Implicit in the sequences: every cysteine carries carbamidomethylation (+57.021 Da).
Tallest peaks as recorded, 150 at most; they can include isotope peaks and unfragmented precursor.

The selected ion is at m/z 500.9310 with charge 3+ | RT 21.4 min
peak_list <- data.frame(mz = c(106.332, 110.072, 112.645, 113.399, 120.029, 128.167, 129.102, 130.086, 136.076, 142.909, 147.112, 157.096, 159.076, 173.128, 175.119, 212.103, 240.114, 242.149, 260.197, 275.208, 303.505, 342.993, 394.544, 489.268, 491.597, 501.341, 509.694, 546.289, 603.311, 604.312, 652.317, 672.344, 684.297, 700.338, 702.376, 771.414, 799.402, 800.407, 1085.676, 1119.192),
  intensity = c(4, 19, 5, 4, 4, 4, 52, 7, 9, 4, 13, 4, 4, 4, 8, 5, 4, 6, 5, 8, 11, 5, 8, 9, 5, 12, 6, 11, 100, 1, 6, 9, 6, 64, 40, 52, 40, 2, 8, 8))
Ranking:
1) SRGPASSGVVGGPGSTK | strong
Modifications: none | Elemental formula: C61H105N21O23 | Monoisotopic mass: 1499.7692 Da | Share of listed intensity explained: 72% | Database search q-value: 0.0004 | Neutral mass: 1499.771 Da
Annotated peaks: 147.11 = y1; 489.27 = y5; 546.29 = y6; 603.31 = y7; 702.38 = y8; 700.34 = b8; 799.40 = b9; 129.10 = y1-H2O; 130.09 = y1-NH3; 672.34 = a8; 771.41 = a9; 157.10 = internal GV; 159.08 = internal AS; 212.10 = internal GGP; 604.31 = y7 isotope; 800.41 = b9 isotope

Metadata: Sample: Schistosoma mansoni. Conditions of this sample: material: esophageal fragment; time: adult, 45 days after mouse infection. Protease used: trypsin.